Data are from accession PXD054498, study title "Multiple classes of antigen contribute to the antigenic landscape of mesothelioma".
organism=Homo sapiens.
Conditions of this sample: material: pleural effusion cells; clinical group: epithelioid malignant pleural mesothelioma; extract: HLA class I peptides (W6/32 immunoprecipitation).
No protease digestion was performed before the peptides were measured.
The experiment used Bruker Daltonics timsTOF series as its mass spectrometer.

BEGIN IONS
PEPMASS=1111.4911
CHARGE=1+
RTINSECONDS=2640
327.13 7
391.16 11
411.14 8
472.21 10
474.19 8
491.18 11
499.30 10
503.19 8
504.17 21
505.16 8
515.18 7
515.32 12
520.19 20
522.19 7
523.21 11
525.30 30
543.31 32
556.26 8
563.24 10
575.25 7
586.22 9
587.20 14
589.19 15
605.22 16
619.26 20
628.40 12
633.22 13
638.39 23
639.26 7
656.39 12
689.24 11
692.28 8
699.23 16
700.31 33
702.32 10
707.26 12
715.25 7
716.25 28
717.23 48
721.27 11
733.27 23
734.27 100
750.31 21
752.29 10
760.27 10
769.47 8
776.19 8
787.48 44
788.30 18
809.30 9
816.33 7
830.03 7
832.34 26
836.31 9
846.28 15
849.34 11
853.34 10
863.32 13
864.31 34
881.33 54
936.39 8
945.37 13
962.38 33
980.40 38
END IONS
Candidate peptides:
1. TEMENEFVL, 99%
PTMs: none; Calculated mass: 1110.4903 Da; Precursor mass error: -5.9 ppm; Cleavages seen: 5 of 8; Source protein: Keratin, type II cytoskeletal 8 (KRT8, P05787); Location: 187-195; Neutral mass: 1110.484 Da; Order not shown by the fragments: T1-E4
Peaks accounted for:
391.16	NEF internal
491.18	b4
504.17	EMEN internal
505.16	EMEN internal M+1
605.22	b5
716.25	b6-H2O
717.23	b6-NH3
734.27	b6
853.34	a7
863.32	b7-H2O
864.31	b7-NH3
881.33	b7
980.40	b8